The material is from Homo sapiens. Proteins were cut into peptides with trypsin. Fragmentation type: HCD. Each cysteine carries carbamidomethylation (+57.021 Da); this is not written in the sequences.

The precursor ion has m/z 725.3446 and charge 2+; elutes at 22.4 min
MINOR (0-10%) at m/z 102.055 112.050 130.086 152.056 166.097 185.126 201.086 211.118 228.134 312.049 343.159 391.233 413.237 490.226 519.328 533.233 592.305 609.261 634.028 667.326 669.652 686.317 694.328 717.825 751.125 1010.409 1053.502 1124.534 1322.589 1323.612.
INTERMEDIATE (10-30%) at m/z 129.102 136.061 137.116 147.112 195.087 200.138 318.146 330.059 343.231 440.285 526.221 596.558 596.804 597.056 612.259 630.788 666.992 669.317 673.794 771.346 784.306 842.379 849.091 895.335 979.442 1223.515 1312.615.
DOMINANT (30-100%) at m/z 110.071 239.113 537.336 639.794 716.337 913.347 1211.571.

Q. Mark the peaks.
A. 102.055 (imm. E); 110.071 (imm. H); 129.102 (y(1)-H2O); 130.086 (y(1)-NH3); 147.112 (y(1)); 201.086 (internal AE); 211.118 (a(2)); 239.113 (b(2)); 343.231 (y(3)); 391.233 (internal PPPV); 440.285 (y(4)); 526.221 (b(5)); 537.336 (y(5)); 716.337 (precursor-H2O++); 784.306 (b(7)); 895.335 (b(8)-H2O); 913.347 (b(8)); 1010.409 (b(9)); 1053.502 (y(9)); 1124.534 (y(10)); 1211.571 (y(11)); 1312.615 (y(12))

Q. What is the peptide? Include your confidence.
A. HTSAEEEEPPPVK, probability 0.99

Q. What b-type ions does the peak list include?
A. b2, b5, b7, b8 and b9.